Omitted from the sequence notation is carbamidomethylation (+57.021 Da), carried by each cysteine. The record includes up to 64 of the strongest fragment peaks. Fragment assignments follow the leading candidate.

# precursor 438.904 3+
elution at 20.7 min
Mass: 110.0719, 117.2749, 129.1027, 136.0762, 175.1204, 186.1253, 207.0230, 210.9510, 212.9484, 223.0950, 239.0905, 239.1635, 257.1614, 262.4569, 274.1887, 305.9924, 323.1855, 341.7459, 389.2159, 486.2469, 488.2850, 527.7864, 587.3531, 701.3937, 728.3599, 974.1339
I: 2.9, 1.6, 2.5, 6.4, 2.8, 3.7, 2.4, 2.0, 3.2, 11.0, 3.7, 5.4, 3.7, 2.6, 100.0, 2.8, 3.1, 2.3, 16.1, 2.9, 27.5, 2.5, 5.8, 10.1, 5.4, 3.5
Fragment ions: 175.1204 is y1, 274.1887 is y2, 389.2159 is y3, 488.2850 is y4, 587.3531 is y5, 701.3937 is y6, 186.1253 is b2, 323.1855 is b3, 486.2469 is b4, 728.3599 is b6, 257.1614 is y2-NH3, 110.0719 is immonium H, 136.0762 is immonium Y
Interpretation: KGHYQNVVDVR
Probability: 99%
Calculated mass: 1313.6840 Da
Matched intensity: 81%
Bond coverage: 9 of 10
Protein match: Semenogelin-2 (SEMG2, Q02383)
Residues: 217-227
Observed mass: 1313.690 Da
Residues the ladder does not order: K1-G2

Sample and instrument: Source species: Homo sapiens. Fragmentation was carried out by HCD.